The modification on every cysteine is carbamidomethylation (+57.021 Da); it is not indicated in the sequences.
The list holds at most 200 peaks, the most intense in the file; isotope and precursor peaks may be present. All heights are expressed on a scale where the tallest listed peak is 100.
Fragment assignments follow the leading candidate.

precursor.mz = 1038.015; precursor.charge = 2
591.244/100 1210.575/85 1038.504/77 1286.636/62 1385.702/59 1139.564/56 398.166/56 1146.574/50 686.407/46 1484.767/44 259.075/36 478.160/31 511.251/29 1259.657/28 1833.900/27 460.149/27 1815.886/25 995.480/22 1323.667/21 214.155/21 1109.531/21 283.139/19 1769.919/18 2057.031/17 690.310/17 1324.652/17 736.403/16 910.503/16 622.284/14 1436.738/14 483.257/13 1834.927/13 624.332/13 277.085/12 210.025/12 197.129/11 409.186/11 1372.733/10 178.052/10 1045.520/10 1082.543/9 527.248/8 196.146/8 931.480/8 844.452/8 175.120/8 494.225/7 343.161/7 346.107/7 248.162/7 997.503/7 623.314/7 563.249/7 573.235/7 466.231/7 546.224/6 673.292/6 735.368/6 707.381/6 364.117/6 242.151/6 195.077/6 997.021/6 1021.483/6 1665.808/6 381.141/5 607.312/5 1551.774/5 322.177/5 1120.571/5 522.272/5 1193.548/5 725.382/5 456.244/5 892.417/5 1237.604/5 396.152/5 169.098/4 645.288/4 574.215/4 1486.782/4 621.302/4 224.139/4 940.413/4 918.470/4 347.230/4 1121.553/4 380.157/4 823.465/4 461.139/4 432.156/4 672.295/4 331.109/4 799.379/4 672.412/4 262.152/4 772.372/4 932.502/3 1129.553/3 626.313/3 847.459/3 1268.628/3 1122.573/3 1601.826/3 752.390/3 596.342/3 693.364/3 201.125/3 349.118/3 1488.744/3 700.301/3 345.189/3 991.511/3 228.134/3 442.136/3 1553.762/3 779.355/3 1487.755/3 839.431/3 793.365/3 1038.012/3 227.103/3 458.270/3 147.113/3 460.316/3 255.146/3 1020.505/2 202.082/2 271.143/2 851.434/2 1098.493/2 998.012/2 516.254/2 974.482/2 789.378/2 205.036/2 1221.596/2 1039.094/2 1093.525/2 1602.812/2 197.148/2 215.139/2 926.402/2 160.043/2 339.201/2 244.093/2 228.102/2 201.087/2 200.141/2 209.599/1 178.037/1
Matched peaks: 147.11 -> y1+ +K, 248.16 -> y2+ +T, 347.23 -> y3+ +V, 460.32 -> y4+ +L, 686.41 -> y6+ +PE, 823.47 -> y7+ +H, 910.50 -> y8+ +S, 1082.54 -> y10+ +GD, 1139.56 -> y11+ +G, 1286.64 -> y12+ +F, 1385.70 -> y13+ +V, 693.36 -> y13++, 1484.77 -> y14+ +V, 277.09 -> b2+ +(+42.01)-SM(+15.99), 364.12 -> b3+ +S, 478.16 -> b4+ +N, 591.24 -> b5+ +I, 690.31 -> b6+ +V, 789.38 -> b7+ +V, 1121.55 -> y11-H2O+, 1268.63 -> y12-H2O+, 259.08 -> b2-H2O+, 346.11 -> b3-H2O+, 460.15 -> b4-H2O+, 461.14 -> b4-NH3+, 527.25 -> b5-CH4SO+, 573.24 -> b5-H2O+, 574.22 -> b5-NH3+, 626.31 -> b6-CH4SO+, 672.30 -> b6-H2O+, 673.29 -> b6-NH3+, 725.38 -> b7-CH4SO+, 563.25 -> a5+, 1038.01 -> precursor++, 200.14 -> internal NI-CO, 201.13 -> internal VT, 202.08 -> internal SN, 227.10 -> internal PE, 228.13 -> internal NI, 331.11 -> internal M(+15.99)SN-H2O, 349.12 -> internal M(+15.99)SN
Interpretation: (+42.01)-SM(+15.99)SNIVVFGGDSHPELVTK - 90%
Modified residues: acetylation on the N-terminus and oxidation on M2
Formula: C90H143N23O31S
Calculated monoisotopic mass: 2074.0041 Da
Matched intensity: 39%
Bond coverage: 15 of 18
Taxon: Saccharomyces cerevisiae
Order not shown by the fragments: S1-M2, G10-D11, P14-E15

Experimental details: The study's record names Chlamydomonas reinhardtii and Saccharomyces cerevisiae. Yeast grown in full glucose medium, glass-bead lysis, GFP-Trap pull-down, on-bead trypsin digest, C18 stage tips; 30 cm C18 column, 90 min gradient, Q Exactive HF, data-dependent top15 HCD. Experimental condition: material: cell lysate; medium: full medium with 2% glucose; extract: GFP-Trap co-immunoprecipitation, on-bead tryptic digest. Digestion of the proteins employed trypsin. Which instrument? Q Exactive HF. Peaks come from MaxQuant's processed lists, in which most multiply charged fragments are given as 1+.